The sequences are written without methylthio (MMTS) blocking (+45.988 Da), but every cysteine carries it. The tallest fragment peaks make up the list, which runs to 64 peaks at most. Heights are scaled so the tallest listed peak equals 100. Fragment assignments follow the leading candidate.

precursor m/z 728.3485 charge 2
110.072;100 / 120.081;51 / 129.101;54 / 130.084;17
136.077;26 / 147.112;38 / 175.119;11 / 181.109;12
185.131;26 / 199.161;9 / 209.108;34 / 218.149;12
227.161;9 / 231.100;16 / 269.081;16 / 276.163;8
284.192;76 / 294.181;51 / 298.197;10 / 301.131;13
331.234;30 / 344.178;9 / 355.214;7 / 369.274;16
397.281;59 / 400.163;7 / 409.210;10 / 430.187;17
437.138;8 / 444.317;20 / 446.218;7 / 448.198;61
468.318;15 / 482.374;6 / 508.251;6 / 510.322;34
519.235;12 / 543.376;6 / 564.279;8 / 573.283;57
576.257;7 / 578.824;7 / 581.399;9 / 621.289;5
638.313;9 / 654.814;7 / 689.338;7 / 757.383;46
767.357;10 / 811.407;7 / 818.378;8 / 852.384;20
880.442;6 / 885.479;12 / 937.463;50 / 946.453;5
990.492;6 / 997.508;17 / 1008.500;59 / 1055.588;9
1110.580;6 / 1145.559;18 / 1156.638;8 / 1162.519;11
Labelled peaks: y1 (147.112), y2 (294.181), y3 (409.210), y5 (638.313), y6 (767.357), y7 (880.442), y8 (937.463), y9 (1008.500), y10 (1145.559), y10++ (573.283), y11++ (654.814), b3 (448.198), b4 (519.235), b5 (576.257), b6 (689.338), b7 (818.378), b10 (1162.519), y1-H2O (129.101), y1-NH3 (130.084), y5-NH3 (621.289), y9-H2O (990.492), y10-H2O++ (564.279), b3-H2O (430.187), int YH (301.131), immonium H (110.072), immonium F (120.081), immonium Y (136.077)
Peptide matches:
  FYHAGLEQTDFK	very high, 99%
Modifications: none
Share of listed intensity explained: 54%
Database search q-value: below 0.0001
Order not shown by the fragments: Q8-T9

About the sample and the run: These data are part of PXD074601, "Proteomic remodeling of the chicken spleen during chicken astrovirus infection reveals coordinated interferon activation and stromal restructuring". The sample is from Gallus gallus. Conditions of this sample: strain: specific-pathogen-free White Leghorn; material: spleen; time: 4 days post-infection. The protein sample was treated with trypsin for digestion. Instrument | Q Exactive.